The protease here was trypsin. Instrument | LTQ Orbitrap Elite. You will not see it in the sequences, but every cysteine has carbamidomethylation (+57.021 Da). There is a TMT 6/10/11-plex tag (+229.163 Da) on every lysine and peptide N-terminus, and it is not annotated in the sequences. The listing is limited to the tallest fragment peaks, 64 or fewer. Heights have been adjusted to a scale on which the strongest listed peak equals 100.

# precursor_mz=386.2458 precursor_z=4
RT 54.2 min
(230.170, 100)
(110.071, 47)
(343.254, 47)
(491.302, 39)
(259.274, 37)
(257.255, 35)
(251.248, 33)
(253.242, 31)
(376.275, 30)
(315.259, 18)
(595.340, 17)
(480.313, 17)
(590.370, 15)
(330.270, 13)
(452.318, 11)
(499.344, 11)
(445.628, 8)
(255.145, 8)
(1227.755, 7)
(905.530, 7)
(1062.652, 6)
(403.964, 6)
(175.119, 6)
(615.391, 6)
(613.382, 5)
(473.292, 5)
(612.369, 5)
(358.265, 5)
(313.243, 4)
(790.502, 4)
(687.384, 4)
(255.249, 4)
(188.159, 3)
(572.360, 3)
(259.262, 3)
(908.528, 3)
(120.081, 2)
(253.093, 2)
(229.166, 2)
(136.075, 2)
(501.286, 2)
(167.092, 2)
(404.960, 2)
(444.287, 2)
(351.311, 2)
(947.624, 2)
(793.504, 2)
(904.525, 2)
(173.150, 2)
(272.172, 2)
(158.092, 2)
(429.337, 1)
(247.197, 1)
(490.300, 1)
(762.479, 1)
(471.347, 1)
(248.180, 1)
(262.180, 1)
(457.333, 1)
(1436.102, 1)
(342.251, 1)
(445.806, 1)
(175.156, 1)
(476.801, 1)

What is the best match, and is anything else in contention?
LHDKVDK
Posterior probability: 99%

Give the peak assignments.
110.071 -> imm. H; 230.170 -> tag ion; 315.259 -> a1; 343.254 -> b1; 358.265 -> y1-H2O; 376.275 -> y1; 452.318 -> a2; 473.292 -> y2-H2O; 476.801 -> b4++; 480.313 -> b2; 491.302 -> y2; 572.360 -> y3-H2O; 590.370 -> y3; 595.340 -> b3; 687.384 -> int(DKVD); 947.624 -> y4; 1062.652 -> y5

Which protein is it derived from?
Tripartite motif-containing protein 2/3 (MGAL_10B088142, A0A8B6EQ81), residues 249 to 255.